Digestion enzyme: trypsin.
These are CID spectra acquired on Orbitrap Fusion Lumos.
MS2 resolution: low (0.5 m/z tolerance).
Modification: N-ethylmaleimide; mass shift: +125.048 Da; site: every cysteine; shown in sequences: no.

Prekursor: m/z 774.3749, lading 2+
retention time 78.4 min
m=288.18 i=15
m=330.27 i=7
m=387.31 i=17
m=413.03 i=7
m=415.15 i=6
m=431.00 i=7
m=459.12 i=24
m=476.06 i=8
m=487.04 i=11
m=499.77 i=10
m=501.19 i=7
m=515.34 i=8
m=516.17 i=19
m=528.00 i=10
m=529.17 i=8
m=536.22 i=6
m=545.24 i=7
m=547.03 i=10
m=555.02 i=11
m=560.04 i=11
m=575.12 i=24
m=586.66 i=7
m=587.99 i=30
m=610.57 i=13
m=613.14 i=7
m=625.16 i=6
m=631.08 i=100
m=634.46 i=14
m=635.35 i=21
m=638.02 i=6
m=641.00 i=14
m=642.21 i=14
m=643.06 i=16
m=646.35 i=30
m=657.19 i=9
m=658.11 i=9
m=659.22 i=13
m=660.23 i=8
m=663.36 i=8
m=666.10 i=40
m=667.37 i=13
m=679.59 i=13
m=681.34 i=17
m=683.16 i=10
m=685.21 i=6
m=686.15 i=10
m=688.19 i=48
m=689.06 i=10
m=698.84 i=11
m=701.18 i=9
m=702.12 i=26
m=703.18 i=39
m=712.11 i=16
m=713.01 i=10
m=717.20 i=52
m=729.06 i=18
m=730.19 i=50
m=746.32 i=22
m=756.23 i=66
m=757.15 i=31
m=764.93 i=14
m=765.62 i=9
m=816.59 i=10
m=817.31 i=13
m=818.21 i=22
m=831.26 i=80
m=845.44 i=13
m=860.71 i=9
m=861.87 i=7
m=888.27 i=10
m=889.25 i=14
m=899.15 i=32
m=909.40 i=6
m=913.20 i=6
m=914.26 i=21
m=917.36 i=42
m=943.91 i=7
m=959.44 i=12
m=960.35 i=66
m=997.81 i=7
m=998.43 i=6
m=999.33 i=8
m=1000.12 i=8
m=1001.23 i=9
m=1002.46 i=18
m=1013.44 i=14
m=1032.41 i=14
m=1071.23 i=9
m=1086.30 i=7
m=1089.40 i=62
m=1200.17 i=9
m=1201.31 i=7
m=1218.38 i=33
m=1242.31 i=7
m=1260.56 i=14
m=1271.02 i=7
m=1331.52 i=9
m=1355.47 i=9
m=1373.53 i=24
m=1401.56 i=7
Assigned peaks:
- y2, 288.18
- y4, 516.17
- y5, 631.08
- y6, 730.19
- y7, 831.26
- y8, 960.35
- y9, 1089.40
- y9^2, 545.24
- y10, 1218.38
- y11, 1331.52
- y11^2, 666.10
- b4, 459.12
- b5, 587.99
- b6, 717.20
- b7, 818.21
- b8, 917.36
- b9, 1032.41
- b11, 1260.56
- b12, 1373.53
- y5-H2O, 613.14
- y9-H2O^2, 536.22
- b11-H2O, 1242.31
- b12-H2O, 1355.47
- a4, 431.00
- a5, 560.04
- a8, 889.25
Match: TDLEEETVDEVIR (very strong)
Precursor mass error: -0.6 ppm | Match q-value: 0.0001 | Observed mass: 1546.735 Da